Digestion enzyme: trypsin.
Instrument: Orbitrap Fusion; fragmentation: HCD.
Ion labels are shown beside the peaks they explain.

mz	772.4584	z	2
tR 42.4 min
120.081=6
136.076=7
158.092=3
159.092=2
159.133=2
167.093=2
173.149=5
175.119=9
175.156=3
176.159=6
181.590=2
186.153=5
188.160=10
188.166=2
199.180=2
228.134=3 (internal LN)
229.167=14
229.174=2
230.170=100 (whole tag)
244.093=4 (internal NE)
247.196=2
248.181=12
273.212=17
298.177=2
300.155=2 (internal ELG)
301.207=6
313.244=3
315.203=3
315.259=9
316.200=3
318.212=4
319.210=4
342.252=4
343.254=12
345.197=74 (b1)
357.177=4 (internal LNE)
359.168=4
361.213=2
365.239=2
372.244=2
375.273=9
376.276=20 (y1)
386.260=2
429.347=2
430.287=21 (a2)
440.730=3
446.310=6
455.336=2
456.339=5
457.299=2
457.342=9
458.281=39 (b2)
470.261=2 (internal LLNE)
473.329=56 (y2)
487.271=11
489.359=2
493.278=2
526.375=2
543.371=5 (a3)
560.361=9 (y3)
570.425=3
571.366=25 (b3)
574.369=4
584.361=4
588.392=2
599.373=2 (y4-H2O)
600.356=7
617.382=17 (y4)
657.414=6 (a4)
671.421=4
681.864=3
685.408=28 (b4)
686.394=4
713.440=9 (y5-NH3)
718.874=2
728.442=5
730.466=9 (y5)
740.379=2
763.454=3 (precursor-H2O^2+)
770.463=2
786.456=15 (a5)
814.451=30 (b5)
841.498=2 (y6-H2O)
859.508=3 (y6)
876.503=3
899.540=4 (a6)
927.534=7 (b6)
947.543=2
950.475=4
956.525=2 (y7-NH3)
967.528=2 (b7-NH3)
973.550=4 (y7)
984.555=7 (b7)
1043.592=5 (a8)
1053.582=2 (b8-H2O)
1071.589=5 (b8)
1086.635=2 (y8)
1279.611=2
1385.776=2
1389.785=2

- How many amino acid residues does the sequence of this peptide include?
  Residues: 10.

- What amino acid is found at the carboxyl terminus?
  K, that is, lysine.

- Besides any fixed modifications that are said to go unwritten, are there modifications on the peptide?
  Yes. Reportable: a TMT 6/10/11-plex tag on the N-terminus and a TMT 6/10/11-plex tag on K10.

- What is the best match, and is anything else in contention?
  [TMT6plex]-DLLNELGSPK[TMT6plex]
Confidence in the match: 0.99